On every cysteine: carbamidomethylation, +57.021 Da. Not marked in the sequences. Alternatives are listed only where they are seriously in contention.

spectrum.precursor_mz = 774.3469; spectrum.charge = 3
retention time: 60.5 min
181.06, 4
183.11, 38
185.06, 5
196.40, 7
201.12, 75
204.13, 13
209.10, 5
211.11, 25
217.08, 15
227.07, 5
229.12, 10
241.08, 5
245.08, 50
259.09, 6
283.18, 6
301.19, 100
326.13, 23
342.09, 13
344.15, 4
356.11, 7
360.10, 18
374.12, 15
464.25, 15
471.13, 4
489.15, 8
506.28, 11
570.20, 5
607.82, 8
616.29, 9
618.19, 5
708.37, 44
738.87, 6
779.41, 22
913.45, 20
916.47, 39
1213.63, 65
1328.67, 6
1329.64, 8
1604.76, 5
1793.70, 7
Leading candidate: EVDEDEEFDPTVHAPFYPGK (confidence 0.99)
Mods: none | Molecular formula: C105H145N23O37 | Precursor error: +0.7 ppm | Backbone bonds with an ion: 11 of 19 | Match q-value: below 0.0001 | Species: Sordaria macrospora | Neutral mass: 2320.019 Da | Residues the ladder does not order: E1-V2, E4-E6, E7-F8, P10-V12, P15-F16, G19-K20
Fragment ions:
ion	m/z
y2	204.13
y3	301.19
y4	464.25
y6	708.37
y7	779.41
y8	916.47
y11	1213.63
y12	1328.67
y14	1604.76
b2	229.12
b3	344.15
y3-H2O	283.18
b2-H2O	211.11
b3-H2O	326.13
b5-H2O	570.20
a2	201.12
internal HA	209.10
internal DE-CO	217.08
internal DE-H2O	227.07
internal EE-H2O	241.08
internal DE	245.08
internal EE	259.09
internal DED-H2O	342.09
internal EDE-H2O	356.11
internal DED	360.10
internal EDE	374.12
internal DEDE	489.15

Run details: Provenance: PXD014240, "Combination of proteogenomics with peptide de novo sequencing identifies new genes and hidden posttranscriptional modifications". Sample: Sordaria macrospora. The sample: strain: R19027 (wild type); genotype: wild type; genome: PRJNA391581; material: mycelium; time: 7 days; medium: BMM liquid medium; method: trypsin digestion, pH 8. The proteins were cleaved with trypsin.